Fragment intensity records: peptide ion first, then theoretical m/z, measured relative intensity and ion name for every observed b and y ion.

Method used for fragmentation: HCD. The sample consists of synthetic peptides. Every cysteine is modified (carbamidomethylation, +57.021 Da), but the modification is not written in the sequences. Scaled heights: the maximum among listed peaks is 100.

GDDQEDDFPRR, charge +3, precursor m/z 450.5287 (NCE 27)
589.265: 100 (y9^2+)
467.723: 79 (y7^2+)
288.174: 67 (y4^2+)
531.752: 45 (y8^2+)
403.201: 43 (y6^2+)
345.688: 29 (y5^2+)
173.056: 28 (b2)
575.341: 13 (y4)
175.119: 13 (y1)
288.083: 8 (b3)
214.640: 4 (y3^2+)
428.273: 3 (y3)
646.779: 2 (y10^2+)
690.368: 1 (y5)
805.395: 1 (y6)

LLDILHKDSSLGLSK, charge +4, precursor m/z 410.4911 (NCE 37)
234.145: 100 (y2)
404.250: 74 (y4)
147.113: 33 (y1)
536.293: 25 (y10^2+)
342.202: 23 (b3)
934.520: 20 (y9)
806.425: 17 (y8)
347.229: 15 (y3)
227.175: 12 (b2)
517.334: 11 (y5)
691.398: 8 (y7)
592.835: 7 (y11^2+)
706.891: 4 (y13^2+)
604.366: 4 (y6)
1071.579: 4 (y10)
467.764: 4 (y9^2+)
649.377: 3 (y12^2+)
174.118: 2 (y3^2+)
455.286: 2 (b4)
202.629: 1 (y4^2+)

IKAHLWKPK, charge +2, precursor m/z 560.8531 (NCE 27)
879.520: 100 (y7)
244.166: 96 (y2)
504.311: 72 (y8^2+)
440.264: 58 (y7^2+)
877.541: 56 (b7)
808.483: 41 (y6)
242.186: 35 (b2)
558.340: 34 (y4)
671.424: 33 (y5)
563.366: 29 (b5)
749.446: 28 (b6)
450.282: 23 (b4)
372.261: 18 (y3)
313.223: 15 (b3)
404.745: 12 (y6^2+)
487.800: 9 (b8^2+)
147.113: 8 (y1)
1007.615: 5 (y8)
439.274: 3 (b7^2+)

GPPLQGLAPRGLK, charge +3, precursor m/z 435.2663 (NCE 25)
575.359: 100 (y11^2+)
570.372: 56 (y5)
641.409: 34 (y6)
155.081: 32 (b2)
550.298: 26 (b6)
470.290: 23 (y9^2+)
579.343: 22 (b12^2+)
811.515: 19 (y8)
147.113: 18 (y1)
526.832: 14 (y10^2+)
663.382: 13 (b7)
365.218: 13 (b4)
406.261: 12 (y8^2+)
285.690: 9 (y5^2+)
939.573: 6 (y9)

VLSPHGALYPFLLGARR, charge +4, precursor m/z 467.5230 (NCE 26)
490.949: 100 (y13^3+)
552.311: 40 (y15^3+)
667.391: 35 (y12^2+)
590.005: 34 (y16^3+)
523.300: 32 (y14^3+)
465.288: 19 (y8^2+)
735.920: 12 (y13^2+)
213.160: 10 (b2)
638.880: 6 (y11^2+)
603.361: 5 (y10^2+)
784.446: 5 (y14^2+)
546.819: 5 (y9^2+)
310.527: 4 (y8^3+)
175.119: 2 (y1)
459.279: 2 (y4)
775.446: 2 (b8)
416.761: 2 (y7^2+)
572.363: 1 (y5)
300.192: 1 (b3)
286.685: 1 (y5^2+)
343.227: 1 (y6^2+)
685.447: 1 (y6)
938.509: 1 (b9)
364.882: 1 (y9^3+)
278.177: 1 (y7^3+)

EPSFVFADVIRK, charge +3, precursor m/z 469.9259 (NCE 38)
701.430: 100 (y6)
848.499: 83 (y7)
630.393: 78 (y5)
515.366: 63 (y4)
416.298: 52 (y3)
424.753: 44 (y7^2+)
351.219: 24 (y6^2+)
947.567: 20 (y8)
303.214: 20 (y2)
258.187: 18 (y4^2+)
315.700: 12 (y5^2+)
474.287: 12 (y8^2+)
147.113: 9 (y1)
560.271: 3 (b5)
461.203: 2 (b4)
208.653: 2 (y3^2+)
227.103: 2 (b2)
591.338: 2 (y10^2+)
547.821: 2 (y9^2+)
1094.636: 1 (y9)
1181.668: 1 (y10)
707.340: 1 (b6)

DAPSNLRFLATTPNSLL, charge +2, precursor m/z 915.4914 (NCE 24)
543.314: 100 (y5)
1287.669: 91 (b12)
644.361: 36 (y6)
1186.621: 36 (b11)
1014.537: 33 (b9)
1085.574: 31 (b10)
793.402: 30 (b15^2+)
822.459: 29 (y15^2+)
849.944: 14 (b16^2+)
816.446: 13 (y8)
745.409: 10 (y7)
754.384: 7 (b7)
245.186: 6 (y2)
901.453: 5 (b8)
749.886: 5 (b14^2+)
1232.700: 4 (y11)
598.283: 4 (b6)
1498.765: 4 (b14)
1585.797: 3 (b15)
332.218: 2 (y3)
929.530: 2 (y9)
1345.784: 2 (y12)
1076.599: 2 (y10)
1459.827: 1 (y13)
593.814: 1 (b11^2+)
1546.859: 1 (y14)
1643.911: 1 (y15)
692.865: 1 (b13^2+)
284.124: 1 (b3)
857.978: 1 (y16^2+)
187.071: 1 (b2)
446.261: 1 (y4)
132.102: 1 (y1)
371.156: 1 (b4)

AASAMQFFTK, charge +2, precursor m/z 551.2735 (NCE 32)
143.081: 100 (b2)
801.396: 100 (y6)
959.466: 91 (y8)
542.297: 63 (y4)
670.356: 58 (y5)
395.229: 47 (y3)
872.433: 44 (y7)
248.160: 40 (y2)
230.114: 34 (b3)
147.113: 24 (y1)
401.202: 20 (y6^2+)
1030.503: 8 (y9)
301.151: 8 (b4)
436.720: 3 (y7^2+)
480.236: 3 (y8^2+)
432.191: 3 (b5)
560.250: 1 (b6)
335.682: 1 (y5^2+)
707.318: 1 (b7)
515.755: 1 (y9^2+)